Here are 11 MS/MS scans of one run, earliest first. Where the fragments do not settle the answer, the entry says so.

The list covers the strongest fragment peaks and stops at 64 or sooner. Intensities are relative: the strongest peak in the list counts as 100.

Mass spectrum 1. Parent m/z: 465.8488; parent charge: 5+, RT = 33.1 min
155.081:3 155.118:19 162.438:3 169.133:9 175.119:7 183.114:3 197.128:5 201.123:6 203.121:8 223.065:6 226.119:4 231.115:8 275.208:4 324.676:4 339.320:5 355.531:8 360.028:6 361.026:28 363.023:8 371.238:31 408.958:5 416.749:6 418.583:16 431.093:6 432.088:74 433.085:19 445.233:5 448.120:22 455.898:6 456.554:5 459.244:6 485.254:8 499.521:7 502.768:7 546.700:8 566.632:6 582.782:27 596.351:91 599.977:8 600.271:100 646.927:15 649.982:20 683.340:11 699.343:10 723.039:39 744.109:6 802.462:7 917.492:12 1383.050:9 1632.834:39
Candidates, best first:
1. VMTPVTSGKTS[Phospho]PVKHVPQPVR [0.35]
2. VMT[Phospho]PVTSGKTSPVKHVPQPVR [0.25]
3. VMTPVTS[Phospho]GKTSPVKHVPQPVR [0.10]
4. VMTPVT[Phospho]SGKTSPVKHVPQPVR [0.05]
The peaks do not settle the modification site.
Precursor neutral mass: 2324.208 Da
Assigned peaks (best match): 596.351 [y5], 371.238 [y3], 683.340 [b13++], 599.977 [y16+++], 231.115 [b2], 203.121 [a2], 175.119 [y1], 416.749 [y7++]

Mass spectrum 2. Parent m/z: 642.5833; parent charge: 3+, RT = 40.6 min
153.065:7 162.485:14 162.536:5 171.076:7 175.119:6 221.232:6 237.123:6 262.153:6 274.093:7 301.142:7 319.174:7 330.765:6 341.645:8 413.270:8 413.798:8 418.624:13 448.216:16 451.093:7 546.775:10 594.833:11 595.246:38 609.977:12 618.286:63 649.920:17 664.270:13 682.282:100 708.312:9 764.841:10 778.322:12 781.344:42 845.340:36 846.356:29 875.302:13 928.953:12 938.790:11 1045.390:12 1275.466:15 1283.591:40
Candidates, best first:
1. S[Phospho]RTTS[Phospho]LSSTYSM[Oxidation]EGSR [0.20]
2. SRTT[Phospho]S[Phospho]LSSTYSM[Oxidation]EGSR [0.15]
3. SRT[Phospho]TS[Phospho]LSSTYSM[Oxidation]EGSR [0.15]
4. S[Phospho]RTT[Phospho]SLSSTYSM[Oxidation]EGSR [0.10]
The peaks do not settle the modification site.
Precursor neutral mass: 1924.728 Da
Assigned peaks (best match): 682.282 [y6], 618.286 [y6-CH4SO], 781.344 [y7-CH4SO], 595.246 [y5], 845.340 [y7], 448.216 [y4], 664.270 [y6-H2O], 875.302 [b7-H2O], 708.312 [b6-H3PO4], 341.645 [y6++], 319.174 [y3], 262.153 [y2], 175.119 [y1]

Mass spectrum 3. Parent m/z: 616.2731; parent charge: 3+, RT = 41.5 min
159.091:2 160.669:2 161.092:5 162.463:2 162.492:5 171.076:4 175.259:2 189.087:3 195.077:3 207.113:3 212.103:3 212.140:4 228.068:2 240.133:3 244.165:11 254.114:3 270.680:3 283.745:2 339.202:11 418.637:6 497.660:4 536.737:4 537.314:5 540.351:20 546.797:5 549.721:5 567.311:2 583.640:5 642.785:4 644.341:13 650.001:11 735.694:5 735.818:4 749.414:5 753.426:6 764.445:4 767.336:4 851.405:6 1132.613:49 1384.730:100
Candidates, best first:
1. TSTSWSSC[Carbamidomethyl]VSGS[Phospho]PPKAK [0.70]
2. TSTSWSSC[Carbamidomethyl]VS[Phospho]GSPPKAK [0.20]
The peaks do not settle the modification site.
Precursor neutral mass: 1845.797 Da
Assigned peaks (best match): 540.351 [y5], 851.405 [y8], 753.426 [y8-H3PO4], 161.092 [a2], 735.818 [y13++], 171.076 [b2-H2O], 642.785 [y12++], 189.087 [b2], 270.680 [y5++], 159.091 [imm. W]

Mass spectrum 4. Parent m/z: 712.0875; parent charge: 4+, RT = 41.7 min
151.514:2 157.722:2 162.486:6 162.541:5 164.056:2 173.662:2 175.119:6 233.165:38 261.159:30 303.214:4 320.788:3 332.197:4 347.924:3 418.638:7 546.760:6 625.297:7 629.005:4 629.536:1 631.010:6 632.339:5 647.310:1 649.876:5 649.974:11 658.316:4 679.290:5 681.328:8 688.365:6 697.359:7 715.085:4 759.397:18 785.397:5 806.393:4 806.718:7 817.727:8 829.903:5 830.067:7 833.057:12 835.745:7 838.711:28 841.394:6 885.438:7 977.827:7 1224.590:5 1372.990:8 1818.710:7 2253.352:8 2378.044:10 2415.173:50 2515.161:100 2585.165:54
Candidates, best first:
1. IFAPNTDQM[Oxidation]HVVDHLKGS[Phospho]PTEEKR [0.90]
PTMs: oxidation on M9 and phosphorylation on S18; Molecular formula: C119H190N35O42PS; Calculated mass: 2844.3266 Da; Error: -2.0 ppm; Backbone bonds with an ion: 7 of 23; Precursor neutral mass: 2844.321 Da
Assigned peaks: 2585.165 [y22], 233.165 [a2], 261.159 [b2], 838.711 [y21+++], 759.397 [y6], 681.328 [y11++], 885.438 [y8-H3PO4], 175.119 [y1], 1224.590 [y10], 632.339 [y11-H3PO4++], 332.197 [b3], 303.214 [y2]

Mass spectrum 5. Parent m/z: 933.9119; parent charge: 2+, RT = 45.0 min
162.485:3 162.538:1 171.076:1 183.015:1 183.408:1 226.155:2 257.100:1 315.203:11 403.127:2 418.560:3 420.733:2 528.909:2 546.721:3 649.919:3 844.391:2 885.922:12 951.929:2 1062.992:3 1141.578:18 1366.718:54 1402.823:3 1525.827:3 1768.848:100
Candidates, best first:
1. S[Phospho]MSDPKPLSPTSEDPAK [0.80]
2. SMS[Phospho]DPKPLSPTSEDPAK [0.05]
The peaks do not settle the modification site.
Precursor neutral mass: 1865.809 Da
Assigned peaks (best match): 1366.718 [y13], 1141.578 [y11], 315.203 [y3], 844.391 [y8], 403.127 [b4-H3PO4]

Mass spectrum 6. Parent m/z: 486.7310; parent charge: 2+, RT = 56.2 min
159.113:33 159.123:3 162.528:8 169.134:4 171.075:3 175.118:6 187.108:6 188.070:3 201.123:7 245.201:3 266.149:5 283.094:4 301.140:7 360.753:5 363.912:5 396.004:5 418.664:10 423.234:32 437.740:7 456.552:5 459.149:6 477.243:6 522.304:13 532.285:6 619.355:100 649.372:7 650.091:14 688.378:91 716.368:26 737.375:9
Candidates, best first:
1. SVS[Phospho]PVTFR [0.99]
PTMs: phosphorylation on S3; Molecular formula: C40H66N11O15P; Calculated mass: 971.4477 Da; Error: -0.3 ppm; Backbone bonds with an ion: 5 of 7; Precursor neutral mass: 971.447 Da
Assigned peaks: 619.355 [y5], 688.378 [y6-H3PO4], 159.113 [a2], 423.234 [y3], 522.304 [y4], 201.123 [int VT], 437.740 [p-H3PO4++], 187.108 [b2], 175.118 [y1]

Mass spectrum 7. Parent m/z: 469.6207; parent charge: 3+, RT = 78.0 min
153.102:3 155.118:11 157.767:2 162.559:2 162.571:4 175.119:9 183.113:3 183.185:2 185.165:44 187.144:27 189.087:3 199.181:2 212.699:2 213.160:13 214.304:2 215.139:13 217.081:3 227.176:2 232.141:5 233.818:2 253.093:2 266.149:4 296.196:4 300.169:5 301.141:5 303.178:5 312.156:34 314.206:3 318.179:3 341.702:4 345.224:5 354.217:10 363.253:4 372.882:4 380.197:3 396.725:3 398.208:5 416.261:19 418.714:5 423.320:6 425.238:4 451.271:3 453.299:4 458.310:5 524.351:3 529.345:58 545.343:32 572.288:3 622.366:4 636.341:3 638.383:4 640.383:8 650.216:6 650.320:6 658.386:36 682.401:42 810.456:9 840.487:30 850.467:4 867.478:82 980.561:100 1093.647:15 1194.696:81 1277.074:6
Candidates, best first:
1. IVTLLGQHSIIGR [0.99]
PTMs: none; Molecular formula: C63H111N19O17; Calculated mass: 1405.8405 Da; Error: -0.2 ppm; Backbone bonds with an ion: 11 of 12; Precursor neutral mass: 1405.840 Da
Assigned peaks: 980.561 [y9], 867.478 [y8], 1194.696 [y11], 185.165 [a2], 682.401 [y6], 545.343 [y5], 187.144 [int TL-CO], 1093.647 [y10], 215.139 [int TL], 213.160 [b2], 810.456 [y7], 175.119 [y1], 458.310 [y4], 345.224 [y3], 232.141 [y2], 638.383 [y12-H2O++], 341.702 [y6++], 425.238 [y8-H2O++], 296.196 [b3-H2O], 314.206 [b3], 396.725 [y7-H2O++], 227.176 [int LL], 199.181 [int LL-CO]

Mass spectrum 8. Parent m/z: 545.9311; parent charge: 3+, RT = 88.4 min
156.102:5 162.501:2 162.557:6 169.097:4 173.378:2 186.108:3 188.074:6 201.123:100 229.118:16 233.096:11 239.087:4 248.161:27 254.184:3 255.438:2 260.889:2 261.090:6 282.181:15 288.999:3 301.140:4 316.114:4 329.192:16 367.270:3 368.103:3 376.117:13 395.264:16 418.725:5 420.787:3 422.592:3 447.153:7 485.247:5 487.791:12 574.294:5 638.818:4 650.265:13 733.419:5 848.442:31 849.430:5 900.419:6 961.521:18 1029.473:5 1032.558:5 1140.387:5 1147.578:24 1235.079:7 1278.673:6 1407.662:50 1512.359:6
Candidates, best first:
1. DIMEDAIDEKLDTK [0.99]
PTMs: none; Molecular formula: C68H114N16O28S; Calculated mass: 1634.7709 Da; Error: +0.3 ppm; Backbone bonds with an ion: 8 of 13; Precursor neutral mass: 1634.771 Da
Assigned peaks: 201.123 [a2], 1407.662 [y12], 848.442 [y7], 248.161 [y2], 1147.578 [y10], 961.521 [y8], 229.118 [b2], 376.117 [int MED], 233.096 [int ME-CO], 447.153 [int MEDA], 261.090 [int ME], 1032.558 [y9], 574.294 [y10++], 733.419 [y6], 638.818 [y11++], 316.114 [int EDA]

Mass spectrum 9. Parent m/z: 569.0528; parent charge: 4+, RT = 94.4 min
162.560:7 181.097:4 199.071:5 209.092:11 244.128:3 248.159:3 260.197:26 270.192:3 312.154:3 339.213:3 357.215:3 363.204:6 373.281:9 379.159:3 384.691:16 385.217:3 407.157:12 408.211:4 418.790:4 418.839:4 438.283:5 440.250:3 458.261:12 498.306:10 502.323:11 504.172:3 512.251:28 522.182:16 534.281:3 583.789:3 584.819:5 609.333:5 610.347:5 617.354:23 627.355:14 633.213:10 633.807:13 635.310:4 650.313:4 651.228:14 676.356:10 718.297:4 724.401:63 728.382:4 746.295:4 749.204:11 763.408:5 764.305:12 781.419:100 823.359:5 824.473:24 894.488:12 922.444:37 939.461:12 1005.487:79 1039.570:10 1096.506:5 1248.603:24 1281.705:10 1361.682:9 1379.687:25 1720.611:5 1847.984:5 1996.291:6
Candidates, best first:
1. RLS[Phospho]VSEAVKDTLIGPELHTK [0.75]
2. RLSVS[Phospho]EAVKDTLIGPELHTK [0.20]
The peaks do not settle the modification site.
Precursor neutral mass: 2272.182 Da
Assigned peaks (best match): 781.419 [y7], 724.401 [y6], 922.444 [b8], 1379.687 [b12], 824.473 [b8-H3PO4], 1248.603 [b11-H2O], 627.355 [y5], 633.807 [b11++], 894.488 [y8], 458.261 [int KDTL], 498.306 [y4], 1281.705 [b12-H3PO4], 1361.682 [b12-H2O], 363.204 [b7-H3PO4++], 823.359 [b7], 763.408 [y7-H2O], 438.283 [b4-H3PO4], 584.819 [b11-H3PO4++], 609.333 [y5-H2O], 248.159 [y2], 270.192 [b2], 385.217 [y3], 244.128 [int KD], 339.213 [b3-H3PO4], 312.154 [b5++]

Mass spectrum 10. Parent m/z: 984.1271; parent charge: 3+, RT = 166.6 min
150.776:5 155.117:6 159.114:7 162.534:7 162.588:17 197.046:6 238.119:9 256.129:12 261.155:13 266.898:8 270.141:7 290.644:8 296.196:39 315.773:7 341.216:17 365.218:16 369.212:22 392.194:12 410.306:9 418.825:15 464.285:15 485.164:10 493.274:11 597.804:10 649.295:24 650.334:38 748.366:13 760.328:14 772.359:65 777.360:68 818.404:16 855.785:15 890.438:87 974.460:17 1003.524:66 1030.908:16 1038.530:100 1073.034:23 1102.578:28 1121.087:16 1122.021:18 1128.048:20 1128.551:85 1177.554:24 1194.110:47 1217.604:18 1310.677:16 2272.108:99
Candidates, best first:
1. VSS[Phospho]LLQS[Phospho]PSFREELDVLIQEQMNK [0.50]
2. VS[Phospho]SLLQS[Phospho]PSFREELDVLIQEQMNK [0.50]
The peaks do not settle the modification site.
Precursor neutral mass: 2949.359 Da
Assigned peaks (best match): 1038.530 [y17++], 890.438 [y7], 777.360 [y6], 1003.524 [y8], 1102.578 [y9], 1177.554 [y19-NH3++], 649.295 [y5], 1073.034 [y18-H3PO4++], 369.212 [b4-H3PO4], 1217.604 [y10], 1122.021 [y18++], 818.404 [b14-H3PO4++], 760.328 [y6-NH3], 261.155 [y2], 392.194 [y3], 256.129 [b3-H3PO4], 159.114 [a2]

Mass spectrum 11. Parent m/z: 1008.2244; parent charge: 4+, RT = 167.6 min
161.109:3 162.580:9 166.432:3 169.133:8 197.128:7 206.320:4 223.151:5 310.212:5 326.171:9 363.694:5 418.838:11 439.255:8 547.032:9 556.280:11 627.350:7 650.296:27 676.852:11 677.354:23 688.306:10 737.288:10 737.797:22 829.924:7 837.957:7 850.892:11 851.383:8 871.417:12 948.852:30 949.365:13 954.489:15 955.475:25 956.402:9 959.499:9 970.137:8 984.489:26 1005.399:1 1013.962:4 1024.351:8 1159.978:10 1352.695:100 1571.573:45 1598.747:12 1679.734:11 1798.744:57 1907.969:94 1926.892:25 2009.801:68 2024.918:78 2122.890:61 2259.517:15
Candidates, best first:
1. RRQS[Phospho]FS[Phospho]FEDEEPLDLLPVLMDPSALLEDTHIEK [0.90]
PTMs: phosphorylation on S4 and phosphorylation on S6; Molecular formula: C171H271N43O63P2S; Calculated mass: 4028.8520 Da; Error: +4.1 ppm; Backbone bonds with an ion: 9 of 32; Precursor neutral mass: 4028.868 Da
Assigned peaks: 1352.695 [y12], 1907.969 [y17], 2024.918 [b16-H3PO4], 2009.801 [b15], 2122.890 [b16], 1798.744 [b14-H3PO4], 1571.573 [b11], 948.852 [b14++], 984.489 [y8], 954.489 [y17++], 1598.747 [y14], 871.417 [y7], 556.280 [int PVLMD], 676.852 [y12++], 737.288 [b11-H3PO4++], 956.402 [b15-H3PO4++], 326.171 [int PLD], 169.133 [int PV-CO], 439.255 [int PLDL], 627.350 [y5], 197.128 [int PV], 310.212 [int LPV], 1005.399 [b15++]

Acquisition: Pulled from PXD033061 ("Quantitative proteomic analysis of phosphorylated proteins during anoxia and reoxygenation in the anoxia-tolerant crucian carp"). Organism: Carassius carassius. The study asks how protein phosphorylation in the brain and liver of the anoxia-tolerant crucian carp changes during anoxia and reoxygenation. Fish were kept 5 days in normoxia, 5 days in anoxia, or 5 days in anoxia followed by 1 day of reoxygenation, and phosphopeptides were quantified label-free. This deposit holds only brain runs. Brain tissue lysed, acetone-precipitated, reduced, alkylated and trypsin-digested; phosphopeptides enriched on TiO2; nano-LC C18 50 cm, 180 min gradient; Q Exactive data-dependent top-10 HCD, label-free quantitation. Sample details: material: brain; extract: phosphopeptides (TiO2 enrichment). Protein cleavage by trypsin. Note that the instrument was Q Exactive.